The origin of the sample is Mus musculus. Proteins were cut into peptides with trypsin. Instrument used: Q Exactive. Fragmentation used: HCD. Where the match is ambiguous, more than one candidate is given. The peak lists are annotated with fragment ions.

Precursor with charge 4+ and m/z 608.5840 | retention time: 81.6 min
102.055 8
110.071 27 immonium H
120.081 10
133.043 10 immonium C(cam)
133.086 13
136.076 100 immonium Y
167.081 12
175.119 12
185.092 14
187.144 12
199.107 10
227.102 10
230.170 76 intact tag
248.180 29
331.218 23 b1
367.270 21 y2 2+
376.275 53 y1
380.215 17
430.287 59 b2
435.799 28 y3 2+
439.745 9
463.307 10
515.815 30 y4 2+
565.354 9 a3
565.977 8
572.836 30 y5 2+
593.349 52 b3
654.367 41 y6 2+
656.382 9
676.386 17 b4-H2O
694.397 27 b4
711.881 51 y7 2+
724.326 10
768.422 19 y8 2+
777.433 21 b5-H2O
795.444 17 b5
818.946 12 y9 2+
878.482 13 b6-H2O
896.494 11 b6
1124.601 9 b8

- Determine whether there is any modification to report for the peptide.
  Yes. Reportable: a TMT 6/10/11-plex tag on the N-terminus, carbamidomethylation on C11, a TMT 6/10/11-plex tag on K13 and a TMT 6/10/11-plex tag on K14.

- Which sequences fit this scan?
  [+229.1629]-TVYTTTLDYNC[+57.0215]HK[+229.1629]K[+229.1629] (confidence 0.99)

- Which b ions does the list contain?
  b1, b2, b3, b4, b5, b6 and b8.

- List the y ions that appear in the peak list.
  y1, y2, y3, y4, y5, y6, y7, y8 and y9.